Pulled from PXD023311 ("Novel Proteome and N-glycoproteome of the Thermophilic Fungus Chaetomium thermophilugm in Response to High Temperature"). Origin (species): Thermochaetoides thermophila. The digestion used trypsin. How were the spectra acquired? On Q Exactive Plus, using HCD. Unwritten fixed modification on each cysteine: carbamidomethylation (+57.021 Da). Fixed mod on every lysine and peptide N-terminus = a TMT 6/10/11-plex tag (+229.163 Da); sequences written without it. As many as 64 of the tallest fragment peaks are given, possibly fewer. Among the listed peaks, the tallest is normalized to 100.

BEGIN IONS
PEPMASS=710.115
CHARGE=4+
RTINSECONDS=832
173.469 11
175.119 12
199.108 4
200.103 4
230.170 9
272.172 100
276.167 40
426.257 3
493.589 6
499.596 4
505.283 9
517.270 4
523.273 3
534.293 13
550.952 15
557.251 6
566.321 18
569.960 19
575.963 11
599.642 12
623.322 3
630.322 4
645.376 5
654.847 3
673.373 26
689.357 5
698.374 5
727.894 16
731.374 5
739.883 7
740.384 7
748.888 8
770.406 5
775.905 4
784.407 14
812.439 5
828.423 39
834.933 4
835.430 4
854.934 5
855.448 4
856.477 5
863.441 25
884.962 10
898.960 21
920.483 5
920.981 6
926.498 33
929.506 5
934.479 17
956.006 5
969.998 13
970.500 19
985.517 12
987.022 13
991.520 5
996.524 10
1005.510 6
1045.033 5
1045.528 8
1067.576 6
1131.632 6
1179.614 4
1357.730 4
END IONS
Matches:
1) RPRPDTDGPSSTATGAAAAPTSVGDPR (0.99)
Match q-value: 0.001
Protein's organism: Chaetomium thermophilum
Marked peaks: 175.12 y1, 199.11 internal PT, 200.10 internal GAA, 230.17 intact tag, 272.17 y2, 426.26 b5^2, 499.60 b12^3, 523.27 b13^3, 534.29 b7^2, 575.96 b15^3, 599.64 b16^3, 623.32 b17^3, 630.32 y6, 654.85 b10^2, 689.36 b11-18^2, 731.37 y7, 739.88 b12-18^2, 740.38 b12-18^2 13C, 748.89 b12^2, 784.41 b13^2, 828.42 y8, 834.93 b14^2, 835.43 b14^2 13C, 854.93 b15-17^2, 863.44 b15^2, 898.96 b16^2, 934.48 b17^2, 970.00 b18^2, 970.50 y10, 1005.51 b19^2, 1045.03 b20-18^2, 1045.53 b20-17^2, 1067.58 b7